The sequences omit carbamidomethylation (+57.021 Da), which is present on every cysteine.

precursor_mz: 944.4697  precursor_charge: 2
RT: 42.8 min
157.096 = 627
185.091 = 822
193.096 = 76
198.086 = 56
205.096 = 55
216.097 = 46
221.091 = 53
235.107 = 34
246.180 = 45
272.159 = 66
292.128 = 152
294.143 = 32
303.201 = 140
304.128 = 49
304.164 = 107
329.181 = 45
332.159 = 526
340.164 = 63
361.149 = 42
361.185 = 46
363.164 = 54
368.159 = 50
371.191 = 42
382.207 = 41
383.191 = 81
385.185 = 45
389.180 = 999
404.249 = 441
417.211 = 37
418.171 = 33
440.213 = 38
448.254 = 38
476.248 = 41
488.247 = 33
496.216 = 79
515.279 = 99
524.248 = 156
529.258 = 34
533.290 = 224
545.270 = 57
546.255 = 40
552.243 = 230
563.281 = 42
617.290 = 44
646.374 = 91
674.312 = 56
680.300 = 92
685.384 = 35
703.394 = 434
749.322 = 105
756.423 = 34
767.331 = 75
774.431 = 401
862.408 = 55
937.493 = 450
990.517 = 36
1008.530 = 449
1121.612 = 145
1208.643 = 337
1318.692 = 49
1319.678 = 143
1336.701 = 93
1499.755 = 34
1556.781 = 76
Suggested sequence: [Delta:H(2)C(2)]-SAFGYQSLAYAGLETGVK
ID confidence: 0.90
Alternative assignments: -
Modified residues: an acetaldehyde adduct on the N-terminus
Matched intensity: 91%
Bond coverage: 15 of 17
Species: Flavobacterium johnsoniae
Observed mass: 1886.925 Da
Order not fixed by the main ion series: S1-A2, V17-K18
Fragment ions:
a2: 157.10
b2: 185.09
int GY-CO: 193.10
int QS-H2O: 198.09
int FG: 205.10
int QS: 216.10
int GY: 221.09
int AY: 235.11
y2: 246.18
int SLA: 272.16
int YQ: 292.13
y3: 303.20
a3: 304.16
int QSL: 329.18
b3: 332.16
a4: 361.19
int AYAG: 363.16
int FGY: 368.16
int AGLE: 371.19
b4: 389.18
y4: 404.25
int FGYQ: 496.22
y5-H2O: 515.28
a5: 524.25
y5: 533.29
b5: 552.24
y6: 646.37
b6: 680.30
y7-H2O: 685.38
y7: 703.39
b7-H2O: 749.32
y8-H2O: 756.42
b7: 767.33
y8: 774.43
b8-H2O: 862.41
y9: 937.49
y10-H2O: 990.52
y10: 1008.53
y11: 1121.61
y12: 1208.64
y13-H2O: 1318.69
y13-NH3: 1319.68
y13: 1336.70
y14: 1499.76
y15: 1556.78

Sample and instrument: Source organism: Flavobacterium johnsoniae UW101. Sample conditions: strain: UW101; material: soluble fraction; extract: SDS-PAGE gel bands, trypsin digest. Protease for the digest: trypsin. Spectra were acquired on Orbitrap Fusion Lumos.